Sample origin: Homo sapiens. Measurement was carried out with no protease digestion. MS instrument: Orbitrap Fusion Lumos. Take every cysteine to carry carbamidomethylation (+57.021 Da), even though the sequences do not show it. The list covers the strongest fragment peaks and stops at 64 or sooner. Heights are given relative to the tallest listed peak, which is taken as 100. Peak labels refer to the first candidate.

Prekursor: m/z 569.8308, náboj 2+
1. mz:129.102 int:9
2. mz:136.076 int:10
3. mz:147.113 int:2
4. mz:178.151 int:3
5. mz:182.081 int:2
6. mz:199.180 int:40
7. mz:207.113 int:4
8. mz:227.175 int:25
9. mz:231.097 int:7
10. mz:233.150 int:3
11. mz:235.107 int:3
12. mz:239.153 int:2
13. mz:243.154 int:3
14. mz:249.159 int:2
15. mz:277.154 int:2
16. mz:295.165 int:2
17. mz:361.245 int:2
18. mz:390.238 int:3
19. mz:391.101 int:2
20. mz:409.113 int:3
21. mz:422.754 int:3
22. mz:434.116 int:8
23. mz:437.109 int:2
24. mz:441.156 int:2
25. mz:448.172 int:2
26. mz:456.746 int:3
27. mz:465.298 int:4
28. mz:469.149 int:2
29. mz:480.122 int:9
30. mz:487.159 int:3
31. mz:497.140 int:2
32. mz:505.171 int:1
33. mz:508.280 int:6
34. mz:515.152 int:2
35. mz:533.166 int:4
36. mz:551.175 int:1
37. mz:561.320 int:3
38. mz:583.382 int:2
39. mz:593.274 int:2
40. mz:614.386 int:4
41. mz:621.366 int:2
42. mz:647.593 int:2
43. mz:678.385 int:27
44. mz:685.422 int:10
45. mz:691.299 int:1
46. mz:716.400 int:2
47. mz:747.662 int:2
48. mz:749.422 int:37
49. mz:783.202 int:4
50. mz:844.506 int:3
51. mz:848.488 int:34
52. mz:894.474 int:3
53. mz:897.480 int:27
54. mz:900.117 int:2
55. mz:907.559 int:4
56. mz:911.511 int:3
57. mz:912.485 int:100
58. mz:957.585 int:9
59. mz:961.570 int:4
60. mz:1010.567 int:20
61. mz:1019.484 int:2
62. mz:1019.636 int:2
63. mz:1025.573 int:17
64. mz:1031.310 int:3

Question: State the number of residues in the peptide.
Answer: Its length is 10 residues.

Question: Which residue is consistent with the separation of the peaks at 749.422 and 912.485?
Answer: They sit 163.063 apart, and that matches tyrosine (Y) (residue mass 163.063).

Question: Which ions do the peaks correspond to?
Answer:
* 147.113 = y1 +K
* 361.245 = y3 +LT
* 508.280 = y4 +M[+15.9949]
* 621.366 = y5 +I
* 678.385 = y6 +G
* 749.422 = y7 +A
* 912.485 = y8 +Y
* 456.746 = y8^2
* 1025.573 = y9 +L
* 227.175 = b2 +IL
* 390.238 = b3 +Y
* 129.102 = y1-H2O
* 614.386 = y6-CH4SO
* 685.422 = y7-CH4SO
* 848.488 = y8-CH4SO
* 894.474 = y8-H2O
* 961.570 = y9-CH4SO
* 199.180 = a2
* 561.320 = parent-NH3^2
* 207.113 = internal YA-CO
* 235.107 = internal YA
* 249.159 = internal LY-CO
* 277.154 = internal LY
* 136.076 = imm(Y)

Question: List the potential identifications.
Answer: ILYAGIM[+15.9949]LTK, 0.99
Probably mixed in: KIADRFLLY (2+, m/z 569.83): y1 182.081, y2 295.165, b7 844.506, y7 897.480, b8 957.585, y8 1010.567